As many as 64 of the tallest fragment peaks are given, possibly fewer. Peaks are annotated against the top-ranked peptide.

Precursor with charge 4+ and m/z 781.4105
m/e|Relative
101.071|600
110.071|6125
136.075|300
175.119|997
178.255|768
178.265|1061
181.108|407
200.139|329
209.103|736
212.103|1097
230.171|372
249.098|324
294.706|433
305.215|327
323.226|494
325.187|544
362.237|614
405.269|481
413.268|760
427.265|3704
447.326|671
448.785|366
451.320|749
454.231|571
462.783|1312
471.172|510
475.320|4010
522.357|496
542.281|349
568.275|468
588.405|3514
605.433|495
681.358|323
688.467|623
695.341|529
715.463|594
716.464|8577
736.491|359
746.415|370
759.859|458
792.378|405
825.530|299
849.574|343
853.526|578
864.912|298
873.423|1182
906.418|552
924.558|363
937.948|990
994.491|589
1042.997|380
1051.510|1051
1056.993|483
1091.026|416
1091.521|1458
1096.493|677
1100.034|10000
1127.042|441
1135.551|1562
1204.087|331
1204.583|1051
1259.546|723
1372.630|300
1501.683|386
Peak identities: 175.12 [y1 +R], 695.34 [y10^2], 759.86 [y11^2 +E], 873.42 [y13^2 +NI], 937.95 [y14^2 +E], 994.49 [y15^2 +L], 1051.51 [y16^2 +N], 1100.03 [y17^2 +P], 1135.55 [y18^2 +A], 1204.09 [y19^2 +H], 362.24 [b1 +(+304.21)-G], 475.32 [b2 +I], 588.41 [b3 +I], 716.46 [b4 +Q], 853.53 [b5 +H], 427.27 [b5^2], 924.56 [b6 +A], 462.78 [b6^2], 746.42 [b11^2], 542.28 [y4-NH3], 792.38 [y6-NH3], 906.42 [y7-NH3], 1096.49 [y8-NH3], 1259.55 [y9-NH3], 1372.63 [y10-NH3], 1501.68 [y11-NH3], 864.91 [y13-NH3^2], 1043.00 [y16-NH3^2], 1091.03 [y17-H2O^2], 1091.52 [y17-NH3^2], 1127.04 [y18-NH3^2], 447.33 [a2], 688.47 [a4], 825.53 [a5], 181.11 [internal HA-CO], 209.10 [internal HA], 212.10 [internal PN], 325.19 [internal PNL], 454.23 [internal PNLE], 568.28 [internal PNLEN], 681.36 [internal PNLENI], 101.07 [imm. Q], 110.07 [imm. H], 136.08 [imm. Y], 305.22 [whole tag]
Top candidate: (+304.21)-GIIQHAPNLENIELYW(+3.99)NSYNNRR
Reliability: fairly confident, 90%
Calculated monoisotopic mass: 3121.6018 Da | Error: +3.5 ppm | Share of listed intensity explained: 85% | Cleavages seen: 14 of 22 | Protein: Protein NDRG2 (Ndrg2, Q9QYG0) | Protein's organism: Mus musculus | Order not fixed by the main ion series: L14-R22

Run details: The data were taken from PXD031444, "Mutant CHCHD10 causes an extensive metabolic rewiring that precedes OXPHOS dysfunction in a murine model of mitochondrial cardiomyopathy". Species sampled: Mus musculus. Experimental condition: material: heart. Protease used: trypsin. The instrument in this experiment was Orbitrap Fusion Lumos; ions were fragmented by HCD.